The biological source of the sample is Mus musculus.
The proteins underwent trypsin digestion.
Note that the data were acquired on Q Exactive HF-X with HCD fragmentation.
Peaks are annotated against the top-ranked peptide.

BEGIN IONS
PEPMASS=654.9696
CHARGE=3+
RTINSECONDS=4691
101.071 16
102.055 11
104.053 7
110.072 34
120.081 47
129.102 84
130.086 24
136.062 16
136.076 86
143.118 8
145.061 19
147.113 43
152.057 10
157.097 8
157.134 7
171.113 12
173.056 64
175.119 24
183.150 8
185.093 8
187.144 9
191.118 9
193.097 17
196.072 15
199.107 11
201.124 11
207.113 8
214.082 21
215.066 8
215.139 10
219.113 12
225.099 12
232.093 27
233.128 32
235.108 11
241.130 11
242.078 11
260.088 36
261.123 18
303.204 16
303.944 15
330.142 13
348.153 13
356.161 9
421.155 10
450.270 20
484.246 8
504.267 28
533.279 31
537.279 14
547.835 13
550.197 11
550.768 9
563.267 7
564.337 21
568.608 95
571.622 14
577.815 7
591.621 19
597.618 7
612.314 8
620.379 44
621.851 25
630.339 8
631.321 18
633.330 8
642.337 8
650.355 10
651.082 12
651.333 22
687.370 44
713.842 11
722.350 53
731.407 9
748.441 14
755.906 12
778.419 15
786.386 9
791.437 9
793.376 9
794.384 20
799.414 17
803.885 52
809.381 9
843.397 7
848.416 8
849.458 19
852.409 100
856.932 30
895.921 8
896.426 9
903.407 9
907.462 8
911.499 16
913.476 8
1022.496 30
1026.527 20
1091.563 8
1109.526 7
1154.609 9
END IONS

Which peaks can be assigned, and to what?
| m/z | ion |
|---|---|
| 147.113 | y1 +K |
| 303.204 | y3 +GV |
| 450.270 | y4 +F |
| 620.379 | y6 +GL |
| 748.441 | y7 +Q |
| 911.499 | y8 +Y |
| 1026.527 | y9 +D |
| 1154.609 | y10 +K |
| 577.815 | y10(2+) |
| 642.337 | y11(2+) +E |
| 722.350 | y12(2+) +C[+57.0215] |
| 803.885 | y13(2+) +Y |
| 852.409 | y14(2+) +P |
| 568.608 | y14(3+) |
| 895.921 | y15(2+) +S |
| 597.618 | y15(3+) |
| 173.056 | b2 +DG |
| 260.088 | b3 +S |
| 129.102 | y1-H2O |
| 130.086 | y1-NH3 |
| 731.407 | y7-NH3 |
| 633.330 | y11-H2O(2+) |
| 713.842 | y12-NH3(2+) |
| 843.397 | y14-H2O(2+) |
| 242.078 | b3-H2O |
| 145.061 | a2 |
| 232.093 | a3 |
| 348.153 | SPY internal |
| 421.155 | PYC[+57.0215] internal |
| 550.197 | PYC[+57.0215]E internal |
| 101.071 | imm(Q) |
| 102.055 | imm(E) |
| 120.081 | imm(F) |
| 136.076 | imm(Y) |
| 896.426 | y15(2+) M+1 |

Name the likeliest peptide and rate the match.
DGSPYC[+57.0215]EKDYQGLFGVK, 99%